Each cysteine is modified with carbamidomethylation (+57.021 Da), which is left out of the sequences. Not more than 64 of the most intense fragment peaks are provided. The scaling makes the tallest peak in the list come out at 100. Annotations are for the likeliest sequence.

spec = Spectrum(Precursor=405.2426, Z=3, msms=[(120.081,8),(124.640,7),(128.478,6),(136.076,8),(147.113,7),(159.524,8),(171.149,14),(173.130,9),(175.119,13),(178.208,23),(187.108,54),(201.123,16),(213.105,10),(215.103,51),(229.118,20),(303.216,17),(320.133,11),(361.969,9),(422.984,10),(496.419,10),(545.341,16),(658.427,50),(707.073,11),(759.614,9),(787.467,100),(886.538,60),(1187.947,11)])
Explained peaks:
- 175.12: y1 +R
- 303.22: y2 +K
- 545.34: y4 +LE
- 658.43: y5 +L
- 787.47: y6 +E
- 886.54: y7 +V
- 229.12: b2 +ID
- 201.12: a2
- 187.11: internal DV-CO
- 215.10: internal DV
Leading candidate: IDVVELLEKR
Conf.: very high, 99%
Other possibilities: n/a
Modified residues: none
Calculated monoisotopic mass: 1212.7078 Da
Share of listed intensity explained: 70%
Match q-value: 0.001
Organism: Trichoplusia ni
Precursor neutral mass: 1212.706 Da
Order not fixed by the main ion series: I1-D2, L7-E8

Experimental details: Organisms in this study: Spodoptera frugiperda and Trichoplusia ni. Recorded for this sample: strain: High Five; material: cells; extract: tryptic peptides, high pH reversed-phase prefractionated; method: MaxQuant Andromeda peak list, HCD FTMS. The proteins underwent trypsin digestion. Charge deconvolution was applied to those fragments whose charge was readable.